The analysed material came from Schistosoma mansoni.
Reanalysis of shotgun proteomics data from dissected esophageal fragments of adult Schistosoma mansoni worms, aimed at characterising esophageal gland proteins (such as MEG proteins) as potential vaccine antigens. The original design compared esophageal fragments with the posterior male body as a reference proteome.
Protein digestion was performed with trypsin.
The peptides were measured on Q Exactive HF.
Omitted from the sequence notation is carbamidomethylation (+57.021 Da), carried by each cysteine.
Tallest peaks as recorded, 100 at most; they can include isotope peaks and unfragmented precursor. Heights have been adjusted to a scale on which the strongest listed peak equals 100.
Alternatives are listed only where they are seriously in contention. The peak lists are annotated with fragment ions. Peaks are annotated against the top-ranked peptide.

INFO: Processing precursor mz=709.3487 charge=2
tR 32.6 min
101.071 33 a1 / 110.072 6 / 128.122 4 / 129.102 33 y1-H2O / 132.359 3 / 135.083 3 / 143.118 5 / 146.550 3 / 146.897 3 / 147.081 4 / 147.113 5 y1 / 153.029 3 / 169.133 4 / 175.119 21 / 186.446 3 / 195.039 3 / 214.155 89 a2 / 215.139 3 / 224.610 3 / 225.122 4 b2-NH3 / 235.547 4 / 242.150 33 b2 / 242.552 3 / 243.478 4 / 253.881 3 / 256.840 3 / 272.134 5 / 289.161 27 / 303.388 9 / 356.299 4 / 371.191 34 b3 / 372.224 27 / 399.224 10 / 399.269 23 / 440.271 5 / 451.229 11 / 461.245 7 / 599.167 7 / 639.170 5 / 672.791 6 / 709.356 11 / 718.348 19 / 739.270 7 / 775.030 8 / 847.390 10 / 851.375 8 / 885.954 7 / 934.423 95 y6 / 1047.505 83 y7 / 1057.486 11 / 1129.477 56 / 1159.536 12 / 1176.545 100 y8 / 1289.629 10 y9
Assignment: QLEIEY[Phospho]MKRK [very strong, 99%]
Elemental formula: C59H101N16O20PS; Calculated monoisotopic mass: 1416.6836 Da; Backbone bonds with an ion: 5 of 9; Observed mass: 1416.683 Da; Residues whose order the peaks leave open: E5-R9